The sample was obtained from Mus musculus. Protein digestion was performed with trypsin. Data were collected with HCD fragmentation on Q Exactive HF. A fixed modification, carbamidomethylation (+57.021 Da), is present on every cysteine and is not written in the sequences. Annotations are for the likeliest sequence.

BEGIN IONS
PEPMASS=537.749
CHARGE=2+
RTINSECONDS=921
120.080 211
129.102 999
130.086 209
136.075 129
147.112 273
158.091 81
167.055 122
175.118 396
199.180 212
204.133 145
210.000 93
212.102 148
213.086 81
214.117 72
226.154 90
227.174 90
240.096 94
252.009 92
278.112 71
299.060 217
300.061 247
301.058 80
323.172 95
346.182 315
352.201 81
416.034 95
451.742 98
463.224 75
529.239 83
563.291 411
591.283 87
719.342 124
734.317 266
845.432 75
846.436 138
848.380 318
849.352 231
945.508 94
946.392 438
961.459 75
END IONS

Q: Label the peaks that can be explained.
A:
175.118: y1
346.182: y3
734.317: y6
849.352: y7
946.392: y8
226.154: b2
158.091: y1-NH3
323.172: b3-H2O
529.239: parent-NH3²⁺

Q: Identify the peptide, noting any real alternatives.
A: {"KPDSWDGNR": 0.99}

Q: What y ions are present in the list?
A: y1, y3, y6, y7 and y8.